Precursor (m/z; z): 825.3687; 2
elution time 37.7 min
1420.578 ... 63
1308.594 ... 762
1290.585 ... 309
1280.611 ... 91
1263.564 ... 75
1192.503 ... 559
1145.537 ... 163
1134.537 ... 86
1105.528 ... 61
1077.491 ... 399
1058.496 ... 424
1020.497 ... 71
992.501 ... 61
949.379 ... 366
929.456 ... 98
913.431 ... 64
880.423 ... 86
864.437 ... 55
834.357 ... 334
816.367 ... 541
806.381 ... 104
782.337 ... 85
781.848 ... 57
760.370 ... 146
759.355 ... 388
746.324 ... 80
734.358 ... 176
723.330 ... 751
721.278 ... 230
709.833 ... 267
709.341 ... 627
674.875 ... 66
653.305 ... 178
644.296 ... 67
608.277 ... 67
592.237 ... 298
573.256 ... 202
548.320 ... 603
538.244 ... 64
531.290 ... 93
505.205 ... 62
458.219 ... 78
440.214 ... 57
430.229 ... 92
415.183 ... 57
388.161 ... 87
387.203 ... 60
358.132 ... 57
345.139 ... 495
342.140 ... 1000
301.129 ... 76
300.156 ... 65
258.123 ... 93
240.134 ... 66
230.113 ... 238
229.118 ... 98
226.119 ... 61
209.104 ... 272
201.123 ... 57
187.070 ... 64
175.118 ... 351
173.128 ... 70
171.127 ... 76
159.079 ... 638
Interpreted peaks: 342.140 y3+, 505.205 y4+, 592.237 y5+, 721.278 y6+, 834.357 y7+, 949.379 y8+, 1077.491 y9+, 1192.503 y10+, 653.305 y11++, 746.324 y13++, 781.848 y14++, 159.079 b2+, 230.113 b3+, 345.139 b4+, 458.219 b5+, 573.256 b6+, 816.367 b8+, 929.456 b9+, 1058.496 b10+, 1145.537 b11+, 1308.594 b12+, 723.330 b13++, 187.070 y2-H2O+, 644.296 y11-H2O++, 440.214 b5-H2O+, 1290.585 b12-H2O+, 430.229 a5+, 201.123 int DL-CO, 209.104 int HA, 229.118 int DL, 300.156 int ADL, 301.129 int YH, 388.161 int SYH, 415.183 int ADLD
Interpretation: SAADLDKDLESYHAD, firm
Modifications: none; Chemical formula: C69H104N18O29; Calculated monoisotopic mass: 1648.7217 Da; Precursor error: +0.7 ppm; Share of listed intensity explained: 69%; Cleavages seen: 13 of 14; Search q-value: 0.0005; Observed mass: 1648.723 Da; Cleavage: one end was not made by the enzyme

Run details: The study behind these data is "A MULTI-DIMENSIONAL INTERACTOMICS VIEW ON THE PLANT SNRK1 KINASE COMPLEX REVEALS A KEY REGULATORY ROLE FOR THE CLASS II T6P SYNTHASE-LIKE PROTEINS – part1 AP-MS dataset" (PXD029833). The biological material was derived from Arabidopsis thaliana. Digestion enzyme: trypsin.